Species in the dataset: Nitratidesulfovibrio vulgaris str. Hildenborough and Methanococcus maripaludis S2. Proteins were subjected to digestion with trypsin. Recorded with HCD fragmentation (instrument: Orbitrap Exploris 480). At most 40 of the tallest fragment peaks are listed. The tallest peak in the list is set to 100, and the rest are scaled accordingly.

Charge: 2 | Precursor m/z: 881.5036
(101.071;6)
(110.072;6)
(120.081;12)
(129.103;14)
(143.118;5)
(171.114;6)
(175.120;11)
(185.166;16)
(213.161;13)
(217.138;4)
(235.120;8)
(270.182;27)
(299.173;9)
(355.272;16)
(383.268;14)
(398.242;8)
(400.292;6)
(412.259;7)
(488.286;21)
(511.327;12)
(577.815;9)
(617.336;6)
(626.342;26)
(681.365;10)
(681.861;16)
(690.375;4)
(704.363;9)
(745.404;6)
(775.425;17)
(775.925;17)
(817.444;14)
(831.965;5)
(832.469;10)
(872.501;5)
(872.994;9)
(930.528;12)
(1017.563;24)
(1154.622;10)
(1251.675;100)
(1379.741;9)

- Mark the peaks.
  y1 175.12 | y4 488.29 | y6 704.36 | y7 817.44 | y8 930.53 | y9 1017.56 | y10 1154.62 | y10++ 577.82 | y11 1251.68 | y11++ 626.34 | y12 1379.74 | y12++ 690.38 | y14++ 775.43 | y15++ 831.97 | b2 213.16 | b3 270.18 | b4 383.27 | b5 511.33 | b8 832.47 | y11-H2O++ 617.34 | y12-H2O++ 681.37 | y12-NH3++ 681.86 | a2 185.17 | a4 355.27 | precursor-H2O++ 872.50 | precursor-NH3++ 872.99 | int IG-CO 143.12 | int IG 171.11 | int PH 235.12 | int GLQ 299.17 | int IGLQ 412.26 | immonium Q 101.07 | immonium H 110.07 | y14++ isotope 775.93

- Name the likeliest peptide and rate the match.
  VIGLQPHSLLTDALER 99%

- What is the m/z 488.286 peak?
  m/z 488.286 is y4: the last 4 residues (ALER), charge 1+.

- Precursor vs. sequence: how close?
  With a calculated m/z of 881.4965, the error comes to +8.0 ppm.

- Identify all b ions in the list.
  b2, b3, b4, b5 and b8.

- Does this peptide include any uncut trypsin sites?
  None present.